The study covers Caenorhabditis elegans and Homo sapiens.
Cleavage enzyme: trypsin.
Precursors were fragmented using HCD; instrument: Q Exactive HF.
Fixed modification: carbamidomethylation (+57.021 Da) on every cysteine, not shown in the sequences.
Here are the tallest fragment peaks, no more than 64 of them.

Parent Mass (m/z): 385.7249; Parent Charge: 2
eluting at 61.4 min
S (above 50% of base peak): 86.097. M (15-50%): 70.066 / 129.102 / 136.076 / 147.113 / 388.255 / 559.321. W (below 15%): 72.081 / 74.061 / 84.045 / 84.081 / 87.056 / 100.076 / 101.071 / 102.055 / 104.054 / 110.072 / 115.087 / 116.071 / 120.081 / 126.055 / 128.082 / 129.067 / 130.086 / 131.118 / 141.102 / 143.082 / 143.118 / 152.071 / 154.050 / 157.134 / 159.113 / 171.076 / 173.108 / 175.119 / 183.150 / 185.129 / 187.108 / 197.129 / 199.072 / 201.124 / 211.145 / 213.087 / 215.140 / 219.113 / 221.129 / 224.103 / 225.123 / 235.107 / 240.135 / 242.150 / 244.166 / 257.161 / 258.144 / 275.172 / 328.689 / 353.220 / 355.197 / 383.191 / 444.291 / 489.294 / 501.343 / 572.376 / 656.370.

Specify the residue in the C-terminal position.
Lysine, written K.

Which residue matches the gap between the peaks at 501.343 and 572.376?
Observed 71.033, residue mass 71.037, matched to alanine (A).

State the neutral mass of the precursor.
From (m/z − 1.00728) × 2 we get 769.435 Da.

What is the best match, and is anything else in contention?
[Gln->pyro-Glu]-QSAILQK
Match probability: 99%

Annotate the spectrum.
a(1)+ 84.045
imm. K-NH3 84.081
imm. L/I 86.097
imm. Q 101.071
y(1)-H2O+ 129.102
y(1)-NH3+ 130.086
y(1)+ 147.113
a(2)+ 171.076
b(2)+ 199.072
y(2)-H2O+ 257.161
y(2)-NH3+ 258.144
y(2)+ 275.172
a(4)+ 355.197
b(4)+ 383.191
y(3)+ 388.255
y(4)+ 501.343
y(5)+ 572.376

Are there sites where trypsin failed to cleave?
Count: 0.

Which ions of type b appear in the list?
b2 and b4.

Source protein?
Large ribosomal subunit protein eL8 (rpl-7A, Q966C6, Caenorhabditis elegans), residues 67 to 73.